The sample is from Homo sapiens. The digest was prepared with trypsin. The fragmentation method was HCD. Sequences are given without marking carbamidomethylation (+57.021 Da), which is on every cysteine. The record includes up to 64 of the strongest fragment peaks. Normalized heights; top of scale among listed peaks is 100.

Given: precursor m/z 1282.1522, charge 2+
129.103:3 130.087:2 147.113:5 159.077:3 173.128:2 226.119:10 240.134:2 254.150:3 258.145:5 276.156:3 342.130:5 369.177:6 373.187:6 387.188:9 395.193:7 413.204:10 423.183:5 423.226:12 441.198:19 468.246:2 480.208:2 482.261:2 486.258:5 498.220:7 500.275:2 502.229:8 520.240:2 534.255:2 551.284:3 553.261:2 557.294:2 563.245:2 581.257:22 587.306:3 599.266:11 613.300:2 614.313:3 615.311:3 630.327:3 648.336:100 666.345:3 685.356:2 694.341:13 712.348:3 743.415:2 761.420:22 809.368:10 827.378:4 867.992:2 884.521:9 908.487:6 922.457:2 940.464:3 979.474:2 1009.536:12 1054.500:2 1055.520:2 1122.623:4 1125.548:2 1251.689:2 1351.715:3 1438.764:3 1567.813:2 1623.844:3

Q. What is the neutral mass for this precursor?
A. The expression (m/z − 1.00728) × 2 evaluates to 2562.290 Da.

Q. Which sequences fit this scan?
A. (-17.03)-QETVGTLDLGGASTQITFLPQFEK
Estimated probability: 0.99

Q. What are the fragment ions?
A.
ion	m/z
y1+	147.113
y2+	276.156
y3+	423.226
y4+	551.284
y5+	648.336
y6+	761.420
y7+	908.487
y8+	1009.536
y9+	1122.623
y11+	1351.715
y12+	1438.764
y15+	1623.844
b3+	342.130
b4+	441.198
b5+	498.220
b6+	599.266
b7+	712.348
b8+	827.378
b9+	940.464
b11+	1054.500
b12+	1125.548
y1-H2O+	129.103
y1-NH3+	130.087
y2-H2O+	258.145
y4-NH3+	534.255
y5-H2O+	630.327
y6-H2O+	743.415
b4-H2O+	423.183
b5-H2O+	480.208
b6-H2O+	581.257
b7-H2O+	694.341
b8-H2O+	809.368
b9-H2O+	922.457
b10-H2O+	979.474
a4+	413.204
internal-GT	159.077
internal-PQ	226.119
internal-PQF	373.187
internal-ETVG	387.188
internal-PQFE	502.229